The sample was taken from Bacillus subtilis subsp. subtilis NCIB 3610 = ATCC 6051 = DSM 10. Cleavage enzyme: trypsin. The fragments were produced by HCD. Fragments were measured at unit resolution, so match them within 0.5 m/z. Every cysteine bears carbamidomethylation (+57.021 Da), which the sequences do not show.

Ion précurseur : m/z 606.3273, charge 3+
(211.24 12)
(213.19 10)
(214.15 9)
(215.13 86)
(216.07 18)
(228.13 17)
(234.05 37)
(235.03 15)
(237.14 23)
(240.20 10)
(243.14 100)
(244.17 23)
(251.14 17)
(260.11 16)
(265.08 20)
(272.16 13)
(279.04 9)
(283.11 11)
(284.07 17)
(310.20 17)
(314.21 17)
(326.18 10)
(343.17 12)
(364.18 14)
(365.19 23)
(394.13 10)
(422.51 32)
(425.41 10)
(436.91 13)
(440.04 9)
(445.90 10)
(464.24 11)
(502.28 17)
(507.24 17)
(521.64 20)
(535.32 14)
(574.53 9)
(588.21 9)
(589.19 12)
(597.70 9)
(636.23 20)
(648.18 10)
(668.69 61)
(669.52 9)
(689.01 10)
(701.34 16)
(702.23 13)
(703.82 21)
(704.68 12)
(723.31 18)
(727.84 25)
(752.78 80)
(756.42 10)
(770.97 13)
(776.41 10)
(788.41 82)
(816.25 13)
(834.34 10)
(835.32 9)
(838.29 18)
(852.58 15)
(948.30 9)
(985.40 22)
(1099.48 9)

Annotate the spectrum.
243.14 b2, 215.13 a2, 788.41 y14^2, 752.78 y13^2, 668.69 y11^2, 234.05 y2, 365.19 y3, 703.82 y12^2, 314.21 b3, 852.58 y15^2, 464.24 y4

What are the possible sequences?
LEAPAPIDRNIYVMSK (99%)

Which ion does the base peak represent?
The ion at m/z 243.14 is b2, corresponding to the first 2 residues (LE), charge 1+.

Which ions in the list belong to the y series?
y2, y3, y4, y11, y12, y13, y14 and y15.

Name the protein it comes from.
Glutamine synthetase (glnA, P12425), residues 362 to 377.